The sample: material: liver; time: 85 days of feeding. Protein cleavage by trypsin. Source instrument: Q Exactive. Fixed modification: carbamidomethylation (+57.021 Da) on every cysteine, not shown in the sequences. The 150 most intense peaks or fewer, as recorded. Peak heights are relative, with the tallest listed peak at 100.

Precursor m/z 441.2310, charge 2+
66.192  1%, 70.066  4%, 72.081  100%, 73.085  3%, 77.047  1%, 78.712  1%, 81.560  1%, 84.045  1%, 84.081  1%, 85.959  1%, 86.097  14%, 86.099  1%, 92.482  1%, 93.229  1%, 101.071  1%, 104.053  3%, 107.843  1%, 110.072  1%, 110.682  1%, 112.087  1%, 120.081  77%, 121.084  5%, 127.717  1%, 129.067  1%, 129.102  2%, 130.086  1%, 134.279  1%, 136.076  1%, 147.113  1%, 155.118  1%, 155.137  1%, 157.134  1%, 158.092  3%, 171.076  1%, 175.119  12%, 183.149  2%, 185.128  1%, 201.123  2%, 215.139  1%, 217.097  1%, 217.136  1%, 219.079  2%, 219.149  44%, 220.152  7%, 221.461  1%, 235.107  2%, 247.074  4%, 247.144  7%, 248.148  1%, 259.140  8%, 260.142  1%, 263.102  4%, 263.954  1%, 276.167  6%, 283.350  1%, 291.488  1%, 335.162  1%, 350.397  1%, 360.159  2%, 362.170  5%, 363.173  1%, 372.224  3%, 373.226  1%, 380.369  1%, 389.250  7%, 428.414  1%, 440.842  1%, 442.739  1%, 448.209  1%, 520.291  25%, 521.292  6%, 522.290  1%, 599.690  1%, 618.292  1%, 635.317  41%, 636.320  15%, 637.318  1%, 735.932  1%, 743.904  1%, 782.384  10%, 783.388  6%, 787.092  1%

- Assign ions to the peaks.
  175.119 y1 +R, 276.167 y2 +T, 389.250 y3 +L, 520.291 y4 +M, 635.317 y5 +D, 782.384 y6 +F, 247.144 b2 +VF, 362.170 b3 +D, 158.092 y1-NH3, 259.140 y2-NH3, 372.224 y3-NH3, 618.292 y5-NH3, 219.149 a2, 215.139 int(LT), 219.079 int(DM-CO), 235.107 int(FD-CO), 247.074 int(DM), 263.102 int(FD), 360.159 int(DML), 72.081 Imm-V, 86.097 Imm-L/I, 104.053 Imm-M, 112.087 Imm-R-NH3, 120.081 Imm-F, 73.085 Imm-V 13C, 121.084 Imm-F 13C, 220.152 a2 13C, 248.148 b2 13C, 260.142 y2-NH3 13C, 363.173 b3 13C, 373.226 y3-NH3 13C, 521.292 y4 13C, 636.320 y5 13C, 637.318 y5 13C2, 783.388 y6 13C

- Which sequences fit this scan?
  1. VFDMLTR: 99%